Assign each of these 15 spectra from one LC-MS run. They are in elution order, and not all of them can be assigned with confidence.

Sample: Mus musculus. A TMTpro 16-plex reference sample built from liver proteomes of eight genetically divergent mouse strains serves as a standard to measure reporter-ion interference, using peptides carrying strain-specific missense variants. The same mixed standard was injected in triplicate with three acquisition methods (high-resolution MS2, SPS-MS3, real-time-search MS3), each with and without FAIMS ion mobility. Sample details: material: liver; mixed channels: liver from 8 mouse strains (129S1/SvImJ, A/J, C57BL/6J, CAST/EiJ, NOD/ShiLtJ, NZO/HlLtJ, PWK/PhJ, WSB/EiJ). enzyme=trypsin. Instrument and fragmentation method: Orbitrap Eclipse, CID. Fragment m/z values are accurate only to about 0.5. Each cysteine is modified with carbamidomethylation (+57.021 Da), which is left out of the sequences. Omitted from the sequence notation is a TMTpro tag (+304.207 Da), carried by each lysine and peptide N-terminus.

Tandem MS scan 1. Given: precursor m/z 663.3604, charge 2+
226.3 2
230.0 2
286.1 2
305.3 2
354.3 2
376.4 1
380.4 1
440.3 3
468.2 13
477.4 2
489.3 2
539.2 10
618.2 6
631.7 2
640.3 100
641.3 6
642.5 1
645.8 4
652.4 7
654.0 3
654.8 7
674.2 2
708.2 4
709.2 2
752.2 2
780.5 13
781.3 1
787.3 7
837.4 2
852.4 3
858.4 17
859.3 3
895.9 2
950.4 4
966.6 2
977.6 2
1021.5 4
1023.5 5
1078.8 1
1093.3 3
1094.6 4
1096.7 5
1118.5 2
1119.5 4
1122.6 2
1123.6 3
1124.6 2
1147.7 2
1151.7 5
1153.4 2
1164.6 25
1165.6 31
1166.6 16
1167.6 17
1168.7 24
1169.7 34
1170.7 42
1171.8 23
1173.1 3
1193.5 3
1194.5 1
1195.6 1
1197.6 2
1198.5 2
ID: AIEAYNQGR
Chance of being right: 90%
Alternatives: n/a
Molecular formula: C51[13C]7H93N15[15N]2O18; Theoretical neutral mass: 1324.7060 Da; Mass error: +0.2 ppm; Neutral mass: 1324.706 Da
Annotated peaks: y6 at 708.2 | y7 at 837.4 | y8 at 950.4 | b3 at 618.2 | b5 at 852.4 | b7 at 1094.6 | b8 at 1151.7 | a8 at 1123.6 | y6 isotope at 709.2

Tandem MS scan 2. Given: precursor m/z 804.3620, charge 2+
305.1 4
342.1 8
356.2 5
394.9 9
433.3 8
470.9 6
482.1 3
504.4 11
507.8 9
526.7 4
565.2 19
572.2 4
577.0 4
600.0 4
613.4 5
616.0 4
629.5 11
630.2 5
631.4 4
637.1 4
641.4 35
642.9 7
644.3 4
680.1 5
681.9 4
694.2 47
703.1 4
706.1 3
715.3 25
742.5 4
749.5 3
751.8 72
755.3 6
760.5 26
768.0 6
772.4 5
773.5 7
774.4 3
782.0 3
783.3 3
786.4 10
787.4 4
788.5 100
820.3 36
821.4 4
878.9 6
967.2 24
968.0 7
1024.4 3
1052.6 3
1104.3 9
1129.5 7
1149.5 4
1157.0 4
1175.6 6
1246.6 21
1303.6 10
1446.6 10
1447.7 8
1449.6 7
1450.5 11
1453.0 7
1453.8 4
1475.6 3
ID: QAHFPEDEEDS
Chance of being right: 99%
Alternatives: n/a
Molecular formula: C62[13C]7H99N15[15N]2O27; Theoretical neutral mass: 1606.7072 Da; Mass error: +1.4 ppm; Neutral mass: 1606.709 Da
Annotated peaks: y7 at 820.3 | y8 at 967.2 | y9 at 1104.3 | y10 at 1175.6 | b1 at 433.3 | b2 at 504.4 | b3 at 641.4 | b4 at 788.5 | b6^2+ at 507.8 | b7 at 1129.5 | b7^2+ at 565.2 | b9^2+ at 694.2 | b10^2+ at 751.8 | a3 at 613.4 | a4 at 760.5 | y7 isotope at 821.4

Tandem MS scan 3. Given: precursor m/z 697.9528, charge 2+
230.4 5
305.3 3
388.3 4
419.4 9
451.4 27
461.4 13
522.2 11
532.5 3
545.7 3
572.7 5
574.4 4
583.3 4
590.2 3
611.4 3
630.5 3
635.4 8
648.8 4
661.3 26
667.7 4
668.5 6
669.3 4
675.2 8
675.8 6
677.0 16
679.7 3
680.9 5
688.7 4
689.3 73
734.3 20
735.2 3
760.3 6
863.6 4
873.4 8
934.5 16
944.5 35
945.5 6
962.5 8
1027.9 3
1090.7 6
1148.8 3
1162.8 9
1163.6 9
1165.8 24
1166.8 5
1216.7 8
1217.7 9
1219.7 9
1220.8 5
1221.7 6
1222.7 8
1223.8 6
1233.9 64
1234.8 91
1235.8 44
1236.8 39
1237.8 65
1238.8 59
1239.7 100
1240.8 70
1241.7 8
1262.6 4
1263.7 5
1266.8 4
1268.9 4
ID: RAEVLAK
Chance of being right: 98%
Alternatives: n/a
Molecular formula: C50[13C]14H113N13[15N]4O16; Theoretical neutral mass: 1393.8902 Da; Mass error: +0.6 ppm; Neutral mass: 1393.891 Da
Annotated peaks: y1 at 451.4 | y2 at 522.2 | y3 at 635.4 | y4 at 734.3 | y5 at 863.6 | y6 at 934.5 | b1 at 461.4 | b2 at 532.5 | b3 at 661.3 | b4 at 760.3 | b5 at 873.4 | b6 at 944.5 | p-H2O^2+ at 689.3 | y4 isotope at 735.2 | b6 isotope at 945.5

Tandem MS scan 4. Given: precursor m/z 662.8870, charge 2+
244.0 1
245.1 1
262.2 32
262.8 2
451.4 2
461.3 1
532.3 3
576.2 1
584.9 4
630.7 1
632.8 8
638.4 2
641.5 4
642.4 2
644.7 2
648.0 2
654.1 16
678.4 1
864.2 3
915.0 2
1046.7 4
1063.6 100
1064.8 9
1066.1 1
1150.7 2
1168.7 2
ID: RFQLVDSR
Chance of being right: 90%
Alternatives: n/a
Molecular formula: C52[13C]7H98N16[15N]2O16; Theoretical neutral mass: 1323.7584 Da; Mass error: +0.8 ppm; Neutral mass: 1323.759 Da
Annotated peaks: y2 at 262.2 | b1 at 461.3 | b6 at 1063.6 | b6^2+ at 532.3 | b7 at 1150.7 | b6-NH3 at 1046.7 | p-H2O^2+ at 654.1 | b6 isotope at 1064.8

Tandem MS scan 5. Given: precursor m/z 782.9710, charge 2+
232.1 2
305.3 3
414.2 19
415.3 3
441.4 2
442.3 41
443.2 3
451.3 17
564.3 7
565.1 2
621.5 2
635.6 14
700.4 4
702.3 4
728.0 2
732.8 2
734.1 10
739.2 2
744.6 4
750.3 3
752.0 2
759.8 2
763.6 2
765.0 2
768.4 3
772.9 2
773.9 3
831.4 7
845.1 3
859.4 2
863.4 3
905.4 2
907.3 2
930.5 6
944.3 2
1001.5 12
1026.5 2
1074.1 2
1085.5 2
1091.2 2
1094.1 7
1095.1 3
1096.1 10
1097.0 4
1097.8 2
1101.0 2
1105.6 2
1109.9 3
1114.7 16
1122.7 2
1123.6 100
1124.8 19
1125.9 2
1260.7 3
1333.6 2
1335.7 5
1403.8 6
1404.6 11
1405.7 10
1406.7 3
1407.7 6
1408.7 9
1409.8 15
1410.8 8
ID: HPYEVAIK
Chance of being right: 99%
Alternatives: n/a
Molecular formula: C61[13C]14H119N13[15N]4O18; Theoretical neutral mass: 1563.9270 Da; Mass error: +0.3 ppm; Neutral mass: 1563.927 Da
Annotated peaks: y1 at 451.3 | y2 at 564.3 | y5 at 863.4 | y7 at 1123.6 | b1 at 442.3 | b3 at 702.3 | b4 at 831.4 | b5 at 930.5 | b6 at 1001.5 | b7 at 1114.7 | y7-H2O at 1105.6 | a1 at 414.2 | p-H2O^2+ at 773.9 | b1 isotope at 443.2 | y2 isotope at 565.1 | y7 isotope at 1124.8

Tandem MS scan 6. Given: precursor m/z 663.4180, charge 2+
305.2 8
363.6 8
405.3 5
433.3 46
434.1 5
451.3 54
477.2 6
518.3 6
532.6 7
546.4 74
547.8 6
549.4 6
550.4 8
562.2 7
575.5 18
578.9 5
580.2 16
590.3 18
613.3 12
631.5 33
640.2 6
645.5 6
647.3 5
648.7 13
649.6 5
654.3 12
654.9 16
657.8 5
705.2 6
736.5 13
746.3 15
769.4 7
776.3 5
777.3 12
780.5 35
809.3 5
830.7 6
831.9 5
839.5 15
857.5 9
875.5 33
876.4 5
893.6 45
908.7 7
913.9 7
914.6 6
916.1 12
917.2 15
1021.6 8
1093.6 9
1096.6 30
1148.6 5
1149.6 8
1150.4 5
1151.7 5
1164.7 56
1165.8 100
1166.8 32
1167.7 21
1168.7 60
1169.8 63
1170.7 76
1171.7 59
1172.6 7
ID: TALGEVK
Chance of being right: 80%
Alternatives: GDLVSVK (5%)
Neutral mass: 1324.821 Da
Annotated peaks under the best match: y1 at 451.3 | y2 at 550.4 | y4 at 736.5 | b2 at 477.2 | b3 at 590.3 | b4 at 647.3 | b5 at 776.3 | b6 at 875.5 | y1-H2O at 433.3 | b6-H2O at 857.5 | p-H2O^2+ at 654.3 | y1-H2O isotope at 434.1 | b6 isotope at 876.4

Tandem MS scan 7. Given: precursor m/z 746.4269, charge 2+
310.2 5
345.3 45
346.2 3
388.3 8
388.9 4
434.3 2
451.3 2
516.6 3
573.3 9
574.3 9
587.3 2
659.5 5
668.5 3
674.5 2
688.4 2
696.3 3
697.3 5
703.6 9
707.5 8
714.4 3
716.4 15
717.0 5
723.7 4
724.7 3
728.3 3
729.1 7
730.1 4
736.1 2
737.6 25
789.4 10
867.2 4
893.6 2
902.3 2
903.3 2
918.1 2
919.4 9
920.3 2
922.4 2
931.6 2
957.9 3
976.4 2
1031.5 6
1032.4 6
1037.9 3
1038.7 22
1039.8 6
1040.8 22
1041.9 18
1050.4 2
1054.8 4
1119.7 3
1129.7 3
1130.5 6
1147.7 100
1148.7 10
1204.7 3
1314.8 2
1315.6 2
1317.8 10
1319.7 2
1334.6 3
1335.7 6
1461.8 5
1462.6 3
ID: RLESELDGLR
Chance of being right: 99%
Alternatives: n/a
Molecular formula: C57[13C]7H111N17[15N]2O21; Theoretical neutral mass: 1490.8377 Da; Mass error: +1.0 ppm; Neutral mass: 1490.839 Da
Annotated peaks: y3 at 345.3 | y5 at 573.3 | y7 at 789.4 | y9 at 1031.5 | b2 at 574.3 | b3 at 703.6 | b5 at 919.4 | b6 at 1032.4 | b7 at 1147.7 | b8 at 1204.7 | b9 at 1317.8 | b7-H2O at 1129.7 | b7-NH3 at 1130.5 | a7 at 1119.7 | p-H2O^2+ at 737.6 | b5 isotope at 920.3 | b7 isotope at 1148.7

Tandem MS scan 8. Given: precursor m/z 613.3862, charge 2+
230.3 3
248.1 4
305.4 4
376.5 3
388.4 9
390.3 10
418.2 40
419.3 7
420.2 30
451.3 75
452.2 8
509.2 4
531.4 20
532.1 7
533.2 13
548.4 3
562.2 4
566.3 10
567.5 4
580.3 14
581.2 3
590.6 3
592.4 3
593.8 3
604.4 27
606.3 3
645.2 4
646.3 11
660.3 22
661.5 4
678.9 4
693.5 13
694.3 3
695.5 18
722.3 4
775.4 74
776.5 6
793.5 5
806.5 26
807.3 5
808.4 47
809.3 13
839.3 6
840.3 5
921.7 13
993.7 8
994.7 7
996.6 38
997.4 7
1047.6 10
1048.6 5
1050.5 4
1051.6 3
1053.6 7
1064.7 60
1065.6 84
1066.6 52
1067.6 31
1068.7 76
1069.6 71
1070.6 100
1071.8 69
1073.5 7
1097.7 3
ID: LLYLPFR
Chance of being right: 70%
Alternatives: n/a
Neutral mass: 1224.758 Da
Annotated peaks: y5 at 695.5 | y6 at 808.4 | b1 at 418.2 | b2 at 531.4 | a1 at 390.3 | p-H2O^2+ at 604.4 | y6 isotope at 809.3

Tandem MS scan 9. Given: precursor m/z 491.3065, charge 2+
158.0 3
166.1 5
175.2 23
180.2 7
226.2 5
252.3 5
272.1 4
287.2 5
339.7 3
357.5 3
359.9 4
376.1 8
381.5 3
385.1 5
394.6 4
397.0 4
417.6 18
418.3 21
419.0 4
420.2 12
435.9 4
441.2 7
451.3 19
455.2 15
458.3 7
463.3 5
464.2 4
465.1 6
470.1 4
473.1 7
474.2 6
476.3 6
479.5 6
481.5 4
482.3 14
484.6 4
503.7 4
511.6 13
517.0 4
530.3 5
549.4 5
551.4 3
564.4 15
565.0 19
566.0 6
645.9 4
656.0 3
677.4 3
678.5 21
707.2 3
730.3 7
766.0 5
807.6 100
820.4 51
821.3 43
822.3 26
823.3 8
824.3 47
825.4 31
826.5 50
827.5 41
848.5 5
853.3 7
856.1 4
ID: not identified
Neutral mass: 980.598 Da

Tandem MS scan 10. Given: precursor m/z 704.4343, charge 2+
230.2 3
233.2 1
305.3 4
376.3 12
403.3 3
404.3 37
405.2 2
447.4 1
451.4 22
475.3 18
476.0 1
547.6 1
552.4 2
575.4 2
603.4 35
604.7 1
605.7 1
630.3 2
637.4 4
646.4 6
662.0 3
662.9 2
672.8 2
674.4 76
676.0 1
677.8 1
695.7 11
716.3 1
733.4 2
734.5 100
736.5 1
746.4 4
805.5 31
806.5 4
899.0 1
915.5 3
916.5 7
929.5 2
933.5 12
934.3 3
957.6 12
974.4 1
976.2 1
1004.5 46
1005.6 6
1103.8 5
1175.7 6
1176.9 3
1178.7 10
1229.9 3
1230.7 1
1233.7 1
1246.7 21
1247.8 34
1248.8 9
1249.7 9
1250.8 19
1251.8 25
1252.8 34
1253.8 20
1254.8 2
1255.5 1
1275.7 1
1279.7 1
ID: VAQAPWK
Chance of being right: 99%
Alternatives: n/a
Molecular formula: C54[13C]14H108N12[15N]4O15; Theoretical neutral mass: 1406.8531 Da; Mass error: +0.7 ppm; Neutral mass: 1406.854 Da
Annotated peaks: y1 at 451.4 | y2 at 637.4 | y3 at 734.5 | y4 at 805.5 | y4^2+ at 403.3 | y5 at 933.5 | y6 at 1004.5 | b1 at 404.3 | b2 at 475.3 | b3 at 603.4 | b4 at 674.4 | b6 at 957.6 | y5-H2O at 915.5 | y5-NH3 at 916.5 | a1 at 376.3 | a3 at 575.4 | a4 at 646.4 | a6 at 929.5 | p-H2O^2+ at 695.7 | b1 isotope at 405.2 | y4 isotope at 806.5 | y5 isotope at 934.3 | y6 isotope at 1005.6

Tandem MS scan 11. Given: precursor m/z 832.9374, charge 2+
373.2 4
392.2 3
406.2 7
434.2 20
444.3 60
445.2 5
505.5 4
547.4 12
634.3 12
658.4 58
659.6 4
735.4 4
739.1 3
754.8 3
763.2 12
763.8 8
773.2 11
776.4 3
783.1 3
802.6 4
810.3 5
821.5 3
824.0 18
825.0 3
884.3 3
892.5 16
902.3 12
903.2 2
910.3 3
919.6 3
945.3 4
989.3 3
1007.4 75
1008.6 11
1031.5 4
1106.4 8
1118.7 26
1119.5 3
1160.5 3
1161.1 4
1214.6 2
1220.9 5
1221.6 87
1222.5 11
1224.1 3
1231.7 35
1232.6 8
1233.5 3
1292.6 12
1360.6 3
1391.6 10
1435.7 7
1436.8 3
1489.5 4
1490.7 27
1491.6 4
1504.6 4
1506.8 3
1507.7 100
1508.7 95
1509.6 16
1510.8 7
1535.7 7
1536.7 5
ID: ELSEEDVDAVVR
Chance of being right: 99%
Alternatives: n/a
Molecular formula: C64[13C]7H118N16[15N]2O27; Theoretical neutral mass: 1663.8589 Da; Mass error: +0.8 ppm; Neutral mass: 1663.860 Da
Annotated peaks: y3 at 373.2 | y4 at 444.3 | y6 at 658.4 | y7 at 773.2 | y8 at 902.3 | y9 at 1031.5 | y10 at 1118.7 | y11 at 1231.7 | b1 at 434.2 | b2 at 547.4 | b3 at 634.3 | b4 at 763.2 | b5 at 892.5 | b6 at 1007.4 | b7 at 1106.4 | b8 at 1221.6 | b9 at 1292.6 | b10 at 1391.6 | b11 at 1490.7 | y8-H2O at 884.3 | y11-NH3 at 1214.6 | a1 at 406.2 | a4 at 735.4 | p-H2O^2+ at 824.0 | y4 isotope at 445.2 | y8 isotope at 903.2 | b6 isotope at 1008.6 | y10 isotope at 1119.5 | b8 isotope at 1222.5 | y11 isotope at 1232.6 | b11 isotope at 1491.6

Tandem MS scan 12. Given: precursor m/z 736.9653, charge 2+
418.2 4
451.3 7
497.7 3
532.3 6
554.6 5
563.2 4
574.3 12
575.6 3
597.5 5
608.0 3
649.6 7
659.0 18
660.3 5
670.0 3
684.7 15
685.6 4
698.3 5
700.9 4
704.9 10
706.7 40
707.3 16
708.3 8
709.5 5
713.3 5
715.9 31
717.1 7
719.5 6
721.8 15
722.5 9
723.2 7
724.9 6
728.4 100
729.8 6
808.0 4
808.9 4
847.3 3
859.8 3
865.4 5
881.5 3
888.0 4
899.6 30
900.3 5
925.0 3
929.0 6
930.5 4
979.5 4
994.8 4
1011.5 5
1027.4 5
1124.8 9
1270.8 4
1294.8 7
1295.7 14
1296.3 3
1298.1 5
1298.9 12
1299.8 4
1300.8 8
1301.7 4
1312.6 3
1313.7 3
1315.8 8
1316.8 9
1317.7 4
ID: LRPVAGLLSSR
Chance of being right: 95%
Alternatives: n/a
Molecular formula: C59[13C]7H118N18[15N]2O17; Theoretical neutral mass: 1471.9159 Da; Mass error: +0.1 ppm; Neutral mass: 1471.916 Da
Annotated peaks: y9 at 899.6 | b1 at 418.2 | b2 at 574.3 | b7 at 1011.5 | b8 at 1124.8 | b10 at 1298.9 | b7-NH3 at 994.8 | b10 isotope at 1299.8

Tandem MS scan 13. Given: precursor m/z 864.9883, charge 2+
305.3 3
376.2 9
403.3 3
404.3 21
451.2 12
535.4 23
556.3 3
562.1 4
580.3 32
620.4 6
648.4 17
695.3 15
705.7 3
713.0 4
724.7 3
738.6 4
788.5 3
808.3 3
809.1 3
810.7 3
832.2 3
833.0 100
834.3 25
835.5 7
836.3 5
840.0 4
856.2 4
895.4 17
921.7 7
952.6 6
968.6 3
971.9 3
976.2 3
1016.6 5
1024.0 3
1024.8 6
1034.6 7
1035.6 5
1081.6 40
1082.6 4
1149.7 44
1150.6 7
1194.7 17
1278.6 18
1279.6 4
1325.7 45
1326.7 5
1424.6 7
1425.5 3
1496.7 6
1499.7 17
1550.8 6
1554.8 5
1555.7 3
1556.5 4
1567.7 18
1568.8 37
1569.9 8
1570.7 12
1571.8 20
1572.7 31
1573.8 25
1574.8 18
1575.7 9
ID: VMIGESIDEK
Chance of being right: 99%
Alternatives: n/a
Molecular formula: C63[13C]14H131N13[15N]4O24S; Theoretical neutral mass: 1727.9625 Da; Mass error: -0.2 ppm; Neutral mass: 1727.962 Da
Annotated peaks: y1 at 451.2 | y2 at 580.3 | y3 at 695.3 | y4 at 808.3 | y5 at 895.4 | y7 at 1081.6 | y8 at 1194.7 | y9 at 1325.7 | b1 at 404.3 | b2 at 535.4 | b3 at 648.4 | b5 at 834.3 | b6 at 921.7 | b7 at 1034.6 | b8 at 1149.7 | b9 at 1278.6 | b7-H2O at 1016.6 | a1 at 376.2 | a3 at 620.4 | b5 isotope at 835.5 | b7 isotope at 1035.6 | y7 isotope at 1082.6 | b8 isotope at 1150.6 | b9 isotope at 1279.6 | y9 isotope at 1326.7

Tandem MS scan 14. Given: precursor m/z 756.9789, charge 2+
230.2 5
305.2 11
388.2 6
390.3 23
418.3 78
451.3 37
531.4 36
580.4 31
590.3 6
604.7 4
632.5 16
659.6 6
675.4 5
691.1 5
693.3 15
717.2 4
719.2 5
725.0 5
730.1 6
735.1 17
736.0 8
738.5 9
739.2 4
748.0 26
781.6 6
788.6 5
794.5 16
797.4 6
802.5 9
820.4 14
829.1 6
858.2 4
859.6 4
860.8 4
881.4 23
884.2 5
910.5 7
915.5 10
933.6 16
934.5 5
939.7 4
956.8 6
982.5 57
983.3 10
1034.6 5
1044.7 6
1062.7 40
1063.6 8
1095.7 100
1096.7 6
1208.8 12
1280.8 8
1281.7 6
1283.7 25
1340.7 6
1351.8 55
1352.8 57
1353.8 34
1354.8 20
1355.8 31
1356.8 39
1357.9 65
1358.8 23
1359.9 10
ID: IITSTLEK
Chance of being right: 99%
Alternatives: n/a
Molecular formula: C56[13C]14H123N11[15N]4O20; Theoretical neutral mass: 1511.9420 Da; Mass error: +0.8 ppm; Neutral mass: 1511.943 Da
Annotated peaks: y1 at 451.3 | y2 at 580.4 | y3 at 693.3 | y4 at 794.5 | y5 at 881.4 | y6 at 982.5 | y7 at 1095.7 | b1 at 418.3 | b2 at 531.4 | b3 at 632.5 | b5 at 820.4 | b6 at 933.6 | b7 at 1062.7 | y3-H2O at 675.4 | b5-H2O at 802.5 | b6-H2O at 915.5 | b7-H2O at 1044.7 | a1 at 390.3 | a7 at 1034.6 | p-H2O^2+ at 748.0 | b6 isotope at 934.5 | y6 isotope at 983.3 | b7 isotope at 1063.6 | y7 isotope at 1096.7

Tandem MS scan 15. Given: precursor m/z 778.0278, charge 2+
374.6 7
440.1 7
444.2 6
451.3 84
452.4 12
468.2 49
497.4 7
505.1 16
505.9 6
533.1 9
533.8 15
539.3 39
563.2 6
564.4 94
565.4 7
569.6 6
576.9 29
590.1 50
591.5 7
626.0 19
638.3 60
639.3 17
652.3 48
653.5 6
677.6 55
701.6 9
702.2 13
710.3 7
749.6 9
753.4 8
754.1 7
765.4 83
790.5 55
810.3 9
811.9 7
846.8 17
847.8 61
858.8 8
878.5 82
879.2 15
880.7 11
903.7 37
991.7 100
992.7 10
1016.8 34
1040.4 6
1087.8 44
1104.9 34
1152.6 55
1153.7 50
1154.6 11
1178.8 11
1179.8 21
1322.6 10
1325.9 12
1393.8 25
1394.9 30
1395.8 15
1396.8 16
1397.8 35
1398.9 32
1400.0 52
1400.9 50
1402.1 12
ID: YAILLLLK
Chance of being right: 50%
Alternatives: YALLLLLK (50%)
Neutral mass: 1554.041 Da
Annotated peaks under the best match: y1 at 451.3 | y2 at 564.4 | y3 at 677.6 | y4 at 790.5 | y5 at 903.7 | y6 at 1016.8 | y7 at 1087.8 | b1 at 468.2 | b2 at 539.3 | b3 at 652.3 | b4 at 765.4 | b5 at 878.5 | b6 at 991.7 | b7 at 1104.9 | y1 isotope at 452.4 | y2 isotope at 565.4 | b6 isotope at 992.7